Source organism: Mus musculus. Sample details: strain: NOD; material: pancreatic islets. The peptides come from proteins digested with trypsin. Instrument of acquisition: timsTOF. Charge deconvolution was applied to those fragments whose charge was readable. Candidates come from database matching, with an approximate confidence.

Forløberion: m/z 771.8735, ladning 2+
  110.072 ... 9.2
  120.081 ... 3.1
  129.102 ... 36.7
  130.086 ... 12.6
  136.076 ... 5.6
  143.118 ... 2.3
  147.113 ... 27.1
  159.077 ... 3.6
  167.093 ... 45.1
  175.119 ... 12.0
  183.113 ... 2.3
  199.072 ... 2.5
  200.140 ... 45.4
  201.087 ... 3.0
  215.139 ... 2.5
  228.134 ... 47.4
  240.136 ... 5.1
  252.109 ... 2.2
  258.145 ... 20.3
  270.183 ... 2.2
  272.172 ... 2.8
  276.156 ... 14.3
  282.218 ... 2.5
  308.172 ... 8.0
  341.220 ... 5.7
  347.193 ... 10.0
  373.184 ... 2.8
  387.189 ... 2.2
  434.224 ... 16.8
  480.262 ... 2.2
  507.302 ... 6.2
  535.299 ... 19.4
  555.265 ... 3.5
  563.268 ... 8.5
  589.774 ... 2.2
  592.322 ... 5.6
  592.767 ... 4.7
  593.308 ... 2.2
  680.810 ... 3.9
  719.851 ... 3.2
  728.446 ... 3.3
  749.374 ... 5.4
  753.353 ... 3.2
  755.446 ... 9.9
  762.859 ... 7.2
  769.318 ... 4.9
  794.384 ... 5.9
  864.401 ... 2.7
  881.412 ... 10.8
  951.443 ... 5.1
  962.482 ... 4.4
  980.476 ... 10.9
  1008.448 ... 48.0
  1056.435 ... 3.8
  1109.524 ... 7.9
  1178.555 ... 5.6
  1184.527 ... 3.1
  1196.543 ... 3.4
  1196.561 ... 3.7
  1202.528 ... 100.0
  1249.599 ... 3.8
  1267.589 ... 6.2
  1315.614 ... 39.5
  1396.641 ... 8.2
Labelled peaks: 147.113 [y1+ +K]; 276.156 [y2+ +E]; 347.193 [y3+ +A]; 434.224 [y4+ +S]; 563.268 [y5+ +E]; 749.374 [y7+ +SV]; 864.401 [y8+ +D]; 1008.448 [y10+ +GS]; 1202.528 [y11+ +H(cam)]; 1315.614 [y12+ +I]; 228.134 [b2+ +NI]; 341.220 [b3+ +I]; 535.299 [b4+ +H(cam)]; 592.322 [b5+ +G]; 794.384 [b7+ +SD]; 881.412 [b8+ +S]; 980.476 [b9+ +V]; 1109.524 [b10+ +E]; 555.265 [b10++]; 1196.561 [b11+ +S]; 1267.589 [b12+ +A]; 1396.641 [b13+ +E]; 129.102 [y1-H2O+]; 130.086 [y1-NH3+]; 258.145 [y2-H2O+]; 1184.527 [y11-H2O+]; 592.767 [y11-H2O++]; 1178.555 [b11-H2O+]; 589.774 [b11-H2O++]; 200.140 [a2+]; 507.302 [a4+]; 159.077 [int SA]; 201.087 [int AE]; 252.109 [int H(cam)G]; 308.172 [int IH(cam)]; 387.189 [int VESA]; 110.072 [H immonium]
Call: NIIH(cam)GSDSVESAEK
ID confidence: strong
Chemical formula: C63H103N19O26; Theoretical neutral mass: 1541.7322 Da; Explained intensity: 79%; Backbone bonds with an ion: 12 of 13; Residues the ladder does not order: N1-I2